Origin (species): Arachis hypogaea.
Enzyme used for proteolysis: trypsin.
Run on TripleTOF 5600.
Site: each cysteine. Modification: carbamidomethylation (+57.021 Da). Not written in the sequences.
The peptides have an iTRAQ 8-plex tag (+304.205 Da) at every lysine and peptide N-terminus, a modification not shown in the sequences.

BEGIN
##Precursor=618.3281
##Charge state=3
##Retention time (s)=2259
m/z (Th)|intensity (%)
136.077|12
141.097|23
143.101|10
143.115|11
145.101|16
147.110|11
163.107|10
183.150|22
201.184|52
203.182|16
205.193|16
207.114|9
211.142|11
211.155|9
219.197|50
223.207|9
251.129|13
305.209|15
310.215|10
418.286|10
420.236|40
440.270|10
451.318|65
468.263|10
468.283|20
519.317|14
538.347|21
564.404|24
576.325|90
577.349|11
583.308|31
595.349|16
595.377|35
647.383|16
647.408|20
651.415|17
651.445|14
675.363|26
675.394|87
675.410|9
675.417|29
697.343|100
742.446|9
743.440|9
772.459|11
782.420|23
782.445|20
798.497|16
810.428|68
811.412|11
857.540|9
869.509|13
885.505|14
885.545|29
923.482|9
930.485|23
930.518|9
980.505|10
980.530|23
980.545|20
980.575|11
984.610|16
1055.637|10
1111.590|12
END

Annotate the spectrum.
{"136.077": "immonium Y", "451.318": "y(1)", "468.283": "b(1)", "538.347": "y(2)", "583.308": "b(2)", "595.377": "y(3)", "697.343": "b(3)", "742.446": "y(4)", "782.445": "a(4)", "810.428": "b(4)", "930.518": "y(6)", "980.530": "b(6)", "1111.590": "b(7)"}

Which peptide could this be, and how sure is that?
YDNLIGMFGSK
Estimated probability: 0.99
Competing matches: none in contention

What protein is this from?
Histidine--tRNA ligase, cytoplasmic (Ahy_A04g021479, A0A445DKF6), residues 739 to 749; the same sequence is also encoded elsewhere (other genes: 1).

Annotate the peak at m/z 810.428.
The identity of the m/z 810.428 peak is b(4): the first 4 residues (YDNL), charge 1+.

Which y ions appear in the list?
y1, y2, y3, y4 and y6.

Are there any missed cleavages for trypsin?
No missed cleavages.